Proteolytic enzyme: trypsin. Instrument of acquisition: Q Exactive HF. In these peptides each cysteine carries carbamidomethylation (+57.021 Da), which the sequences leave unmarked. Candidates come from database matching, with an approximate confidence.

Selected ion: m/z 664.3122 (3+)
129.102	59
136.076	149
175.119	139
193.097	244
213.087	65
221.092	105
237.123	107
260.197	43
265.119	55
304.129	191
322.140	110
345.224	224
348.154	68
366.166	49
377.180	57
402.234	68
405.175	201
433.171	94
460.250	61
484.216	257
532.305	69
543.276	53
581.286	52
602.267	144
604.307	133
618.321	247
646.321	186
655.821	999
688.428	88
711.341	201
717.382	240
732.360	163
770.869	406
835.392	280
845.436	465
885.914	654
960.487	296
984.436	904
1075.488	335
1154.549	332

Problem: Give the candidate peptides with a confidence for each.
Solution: GYTEPDPRDDLNGTDVAR
Confidence in the match: fairly confident, 90%

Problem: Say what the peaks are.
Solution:
175.119	y1+
345.224	y3+
460.250	y4+
618.321	y6+
732.360	y7+
770.869	y14++
835.392	y15++
885.914	y16++
221.092	b2+
322.140	b3+
655.821	y12-H2O++
304.129	b3-H2O+
433.171	b4-H2O+
193.097	a2+
213.087	int PD
237.123	int YT-CO
265.119	int YT
484.216	int DPRD
711.341	int PRDDLN
136.076	immonium Y

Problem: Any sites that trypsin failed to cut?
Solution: 1 in total, after R8.

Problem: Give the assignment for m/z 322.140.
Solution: It is b3+ at m/z 322.140: the first 3 residues (GYT), charge 1+.

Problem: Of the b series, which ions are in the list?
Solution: b2 and b3.